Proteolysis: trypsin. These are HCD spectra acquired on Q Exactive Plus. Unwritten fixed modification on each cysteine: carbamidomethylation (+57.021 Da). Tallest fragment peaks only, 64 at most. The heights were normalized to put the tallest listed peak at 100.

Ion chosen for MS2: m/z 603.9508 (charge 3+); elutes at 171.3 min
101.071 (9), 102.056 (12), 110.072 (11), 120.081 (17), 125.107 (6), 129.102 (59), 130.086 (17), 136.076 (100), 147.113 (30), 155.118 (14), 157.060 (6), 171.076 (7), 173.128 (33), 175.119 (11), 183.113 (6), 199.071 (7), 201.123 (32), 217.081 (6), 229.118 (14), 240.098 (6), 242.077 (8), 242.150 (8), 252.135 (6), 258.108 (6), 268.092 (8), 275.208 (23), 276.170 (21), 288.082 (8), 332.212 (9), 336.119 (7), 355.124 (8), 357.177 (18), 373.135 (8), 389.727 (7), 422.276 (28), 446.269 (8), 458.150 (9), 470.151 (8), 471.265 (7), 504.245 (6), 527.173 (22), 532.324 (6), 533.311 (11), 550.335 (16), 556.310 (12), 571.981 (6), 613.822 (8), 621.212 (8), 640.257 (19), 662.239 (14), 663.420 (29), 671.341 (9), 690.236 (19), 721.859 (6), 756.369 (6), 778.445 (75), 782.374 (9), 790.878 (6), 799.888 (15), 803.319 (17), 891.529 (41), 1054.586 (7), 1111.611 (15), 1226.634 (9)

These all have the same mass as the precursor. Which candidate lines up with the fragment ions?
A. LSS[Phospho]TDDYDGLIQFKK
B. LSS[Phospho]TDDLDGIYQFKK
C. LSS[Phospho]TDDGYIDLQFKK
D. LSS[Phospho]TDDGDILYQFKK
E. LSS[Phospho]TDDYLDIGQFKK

Answer: C, LSS[Phospho]TDDGYIDLQFKK. Matched b and y ions: 13 for A, 11 for B, 18 for C, 12 for D and 11 for E.

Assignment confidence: very likely, 90%
Annotation: [(147.11, "y1+"), (275.21, "y2+"), (422.28, "y3+"), (550.34, "y4+"), (663.42, "y5+"), (332.21, "y5++"), (778.45, "y6+"), (389.73, "y6++"), (891.53, "y7+"), (446.27, "y7++"), (1054.59, "y8+"), (1111.61, "y9+"), (556.31, "y9++"), (1226.63, "y10+"), (613.82, "y10++"), (671.34, "y11++"), (721.86, "y12++"), (201.12, "b2+"), (129.10, "y1-H2O+"), (130.09, "y1-NH3+"), (532.32, "y4-H2O+"), (533.31, "y4-NH3+"), (756.37, "y13-H3PO4++"), (799.89, "y14-H3PO4++"), (183.11, "b2-H2O+"), (173.13, "a2+"), (199.07, "TD-H2O internal"), (217.08, "TD internal"), (229.12, "ID internal"), (242.15, "LQ internal"), (276.17, "FK internal"), (288.08, "DDG internal"), (336.12, "DGY internal"), (357.18, "DLQ internal"), (504.25, "DLQF internal"), (101.07, "imm. Q"), (120.08, "imm. F"), (136.08, "imm. Y")]